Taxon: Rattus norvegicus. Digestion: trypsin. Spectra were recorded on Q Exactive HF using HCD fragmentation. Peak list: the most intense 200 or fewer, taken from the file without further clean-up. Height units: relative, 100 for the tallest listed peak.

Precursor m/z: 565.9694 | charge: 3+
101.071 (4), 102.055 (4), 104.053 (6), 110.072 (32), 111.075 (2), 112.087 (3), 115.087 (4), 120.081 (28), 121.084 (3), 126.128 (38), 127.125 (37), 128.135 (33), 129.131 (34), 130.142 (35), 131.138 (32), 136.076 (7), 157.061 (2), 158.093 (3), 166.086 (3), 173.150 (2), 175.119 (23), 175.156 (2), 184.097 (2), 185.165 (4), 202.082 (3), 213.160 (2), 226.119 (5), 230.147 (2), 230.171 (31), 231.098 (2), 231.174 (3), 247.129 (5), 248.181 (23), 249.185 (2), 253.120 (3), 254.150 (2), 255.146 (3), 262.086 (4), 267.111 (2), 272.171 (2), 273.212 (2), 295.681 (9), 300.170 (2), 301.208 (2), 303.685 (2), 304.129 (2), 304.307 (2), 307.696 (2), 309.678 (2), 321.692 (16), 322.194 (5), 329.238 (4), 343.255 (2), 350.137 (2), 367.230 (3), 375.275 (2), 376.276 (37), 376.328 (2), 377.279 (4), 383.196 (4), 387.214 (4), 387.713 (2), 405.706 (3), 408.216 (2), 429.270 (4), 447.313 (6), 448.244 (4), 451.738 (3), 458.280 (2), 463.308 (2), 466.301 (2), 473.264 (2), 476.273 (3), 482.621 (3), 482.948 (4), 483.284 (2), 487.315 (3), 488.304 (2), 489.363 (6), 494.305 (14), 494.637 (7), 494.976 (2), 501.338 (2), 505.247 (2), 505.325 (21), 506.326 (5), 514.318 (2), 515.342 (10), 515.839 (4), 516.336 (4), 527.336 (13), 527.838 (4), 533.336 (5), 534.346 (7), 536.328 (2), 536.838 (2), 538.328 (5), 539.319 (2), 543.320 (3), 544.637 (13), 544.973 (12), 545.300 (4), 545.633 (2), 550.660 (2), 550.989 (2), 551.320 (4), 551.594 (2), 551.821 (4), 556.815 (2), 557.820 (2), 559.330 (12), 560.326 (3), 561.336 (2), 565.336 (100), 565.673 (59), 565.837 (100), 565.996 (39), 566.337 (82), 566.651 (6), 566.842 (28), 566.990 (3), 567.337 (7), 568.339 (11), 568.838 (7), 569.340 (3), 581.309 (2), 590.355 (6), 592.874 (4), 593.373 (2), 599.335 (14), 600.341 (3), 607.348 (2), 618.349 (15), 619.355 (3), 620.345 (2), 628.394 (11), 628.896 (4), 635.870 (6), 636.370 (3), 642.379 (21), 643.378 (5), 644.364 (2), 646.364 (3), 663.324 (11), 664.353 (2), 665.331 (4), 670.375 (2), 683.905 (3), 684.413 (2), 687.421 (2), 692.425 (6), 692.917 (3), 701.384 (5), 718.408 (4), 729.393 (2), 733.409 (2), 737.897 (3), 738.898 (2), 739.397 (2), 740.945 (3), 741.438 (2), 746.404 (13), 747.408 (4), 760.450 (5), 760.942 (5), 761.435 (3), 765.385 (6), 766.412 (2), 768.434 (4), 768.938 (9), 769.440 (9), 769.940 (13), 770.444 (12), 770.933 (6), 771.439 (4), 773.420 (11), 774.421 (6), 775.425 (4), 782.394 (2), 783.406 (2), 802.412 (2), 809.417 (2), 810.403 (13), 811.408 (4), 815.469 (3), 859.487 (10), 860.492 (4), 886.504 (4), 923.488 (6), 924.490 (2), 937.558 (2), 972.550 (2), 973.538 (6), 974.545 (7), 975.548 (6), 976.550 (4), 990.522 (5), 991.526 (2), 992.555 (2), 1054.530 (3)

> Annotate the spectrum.
376.276 (y1) | 505.325 (y2) | 642.379 (y3) | 321.692 (y3++) | 773.420 (y4) | 387.214 (y4++) | 886.504 (y5) | 448.244 (b2) | 810.403 (b5) | 923.488 (b6) | 1054.530 (b7) | 599.335 (b4-CH4SO) | 746.404 (b5-CH4SO) | 859.487 (b6-CH4SO) | 544.637 (precursor-CH4SO+++) | 102.055 (E immonium) | 104.053 (M immonium) | 110.072 (H immonium) | 120.081 (F immonium) | 230.171 (whole tag) | 126.128 (tag reporter) | 127.125 (tag reporter) | 128.135 (tag reporter) | 129.131 (tag reporter) | 130.142 (tag reporter) | 131.138 (tag reporter) | 111.075 (H immonium 13C) | 121.084 (F immonium 13C) | 231.174 (whole tag 13C) | 322.194 (y3++ 13C) | 377.279 (y1 13C) | 387.713 (y4++ 13C) | 506.326 (y2 13C) | 544.973 (precursor-CH4SO+++ 13C) | 600.341 (b4-CH4SO 13C) | 643.378 (y3 13C) | 747.408 (b5-CH4SO 13C) | 774.421 (y4 13C) | 775.425 (y4 13C2) | 811.408 (b5 13C) | 860.492 (b6-CH4SO 13C) | 924.490 (b6 13C)

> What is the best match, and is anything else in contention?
{"[TMT6plex]-M[Oxidation]ATNFLMHEK[TMT6plex]": "almost certain"}

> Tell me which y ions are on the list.
y1, y2, y3, y4 and y5.

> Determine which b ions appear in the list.
b2, b5, b6 and b7.

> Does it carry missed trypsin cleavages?
Missed sites: 0.